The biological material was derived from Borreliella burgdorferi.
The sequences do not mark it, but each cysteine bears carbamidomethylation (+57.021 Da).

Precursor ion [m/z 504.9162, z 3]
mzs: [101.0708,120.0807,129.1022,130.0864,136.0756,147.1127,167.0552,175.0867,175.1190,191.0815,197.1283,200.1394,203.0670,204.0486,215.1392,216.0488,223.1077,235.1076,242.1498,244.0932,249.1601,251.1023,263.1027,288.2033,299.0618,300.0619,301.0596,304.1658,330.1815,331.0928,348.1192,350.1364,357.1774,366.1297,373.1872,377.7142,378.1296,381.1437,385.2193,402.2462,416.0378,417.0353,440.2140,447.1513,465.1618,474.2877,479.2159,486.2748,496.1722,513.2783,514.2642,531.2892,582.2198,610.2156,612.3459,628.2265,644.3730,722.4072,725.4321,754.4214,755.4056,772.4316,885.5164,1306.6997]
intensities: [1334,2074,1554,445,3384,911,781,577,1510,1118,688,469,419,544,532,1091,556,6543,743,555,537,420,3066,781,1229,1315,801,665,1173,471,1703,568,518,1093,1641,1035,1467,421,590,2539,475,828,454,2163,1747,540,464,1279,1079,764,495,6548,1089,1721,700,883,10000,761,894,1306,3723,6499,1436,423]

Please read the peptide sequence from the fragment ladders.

Neutral mass 1511.727 Da (precursor m/z 504.9162, 3+).

y series | from C-terminus | start H2O + H+ (19.018):
y1 175.1190: +156.1012 = R
y2 288.2033: +113.0843 = L/I
y3 402.2462: +114.0429 = N
y4 531.2892: +129.0430 = E
y5 644.3730: +113.0838 = L/I
y6 772.4316: +128.0586 = Q
y7 885.5164: +113.0848 = L/I
From the final y ion to the full peptide (MH+): 627.22 = a stretch that the mass alone does not identify

b ions, from the N-terminus, starting at a proton (1.007):
b2 263.1027: +262.0954 = possibly D + F, or M + M (order not shown)
b3 378.1296: +115.0269 = maybe D
b4 465.1618: +87.0322 = S
b5 628.2265: +163.0647 = Y

From these steps alone: [262.0954][115.0269]SYLQLENLR. Each L may be isoleucine.

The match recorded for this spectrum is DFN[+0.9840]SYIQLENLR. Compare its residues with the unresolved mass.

Gap 262.0954 -> DF (262.095)
Gap 115.0269 -> N[+0.9840] (115.027)
The whole peptide comes to 1511.726 Da, against 1511.727 measured.

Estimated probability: 99%
Marked peaks: 101.07 Q immonium; 120.08 F immonium; 136.08 Y immonium; 175.12 y1; 203.07 int N[+0.9840]S; 223.11 int SY-CO; 235.11 a2; 242.15 int IQ; 244.09 int EN; 251.10 int SY; 263.10 b2; 288.20 y2; 348.12 int N[+0.9840]SY-H2O; 350.14 a3; 357.18 int LEN; 366.13 int N[+0.9840]SY; 377.71 y6-H2O++; 378.13 b3; 385.22 y3-NH3; 402.25 y3; 447.15 b4-H2O; 465.16 b4; 479.22 int N[+0.9840]SYI; 513.28 y4-H2O; 514.26 y4-NH3; 531.29 y4; 610.22 b5-H2O; 628.23 b5; 644.37 y5; 754.42 y6-H2O; 755.41 y6-NH3; 772.43 y6; 885.52 y7